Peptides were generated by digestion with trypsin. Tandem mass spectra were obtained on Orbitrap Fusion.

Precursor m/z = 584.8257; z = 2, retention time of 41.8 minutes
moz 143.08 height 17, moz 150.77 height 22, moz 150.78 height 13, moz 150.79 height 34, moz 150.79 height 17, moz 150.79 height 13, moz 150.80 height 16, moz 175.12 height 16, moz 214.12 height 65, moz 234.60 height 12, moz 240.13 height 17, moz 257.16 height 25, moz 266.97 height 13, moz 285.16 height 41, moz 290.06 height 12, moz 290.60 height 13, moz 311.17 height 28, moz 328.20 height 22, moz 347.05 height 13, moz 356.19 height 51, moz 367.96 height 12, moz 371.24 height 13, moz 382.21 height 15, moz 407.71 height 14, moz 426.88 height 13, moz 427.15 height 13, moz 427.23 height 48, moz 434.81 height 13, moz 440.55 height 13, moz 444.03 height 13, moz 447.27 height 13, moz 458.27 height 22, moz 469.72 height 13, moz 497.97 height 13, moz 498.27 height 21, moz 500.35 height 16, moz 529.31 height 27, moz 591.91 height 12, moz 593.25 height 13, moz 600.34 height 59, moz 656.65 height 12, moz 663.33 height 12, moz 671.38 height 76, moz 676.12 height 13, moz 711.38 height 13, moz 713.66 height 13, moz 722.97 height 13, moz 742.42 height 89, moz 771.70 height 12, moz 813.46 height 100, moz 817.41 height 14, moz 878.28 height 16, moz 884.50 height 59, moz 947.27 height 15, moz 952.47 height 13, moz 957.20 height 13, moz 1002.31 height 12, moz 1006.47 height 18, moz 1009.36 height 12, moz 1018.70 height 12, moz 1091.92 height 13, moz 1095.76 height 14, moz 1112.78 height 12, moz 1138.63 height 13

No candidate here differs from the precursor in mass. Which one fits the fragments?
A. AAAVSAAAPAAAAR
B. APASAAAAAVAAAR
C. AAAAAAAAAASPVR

Answer: C
b and y ions matched: 3 for A, 2 for B and 16 for C.

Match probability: 99%
Interpreted peaks: y1 = 175.12, y3 = 371.24, y4 = 458.27, y5 = 529.31, y6 = 600.34, y7 = 671.38, y8 = 742.42, y9 = 813.46, y10 = 884.50, b2 = 143.08, b3 = 214.12, b4 = 285.16, b5 = 356.19, b6 = 427.23, b7 = 498.27, b10 = 711.38, y2-NH3 = 257.16, a5 = 328.20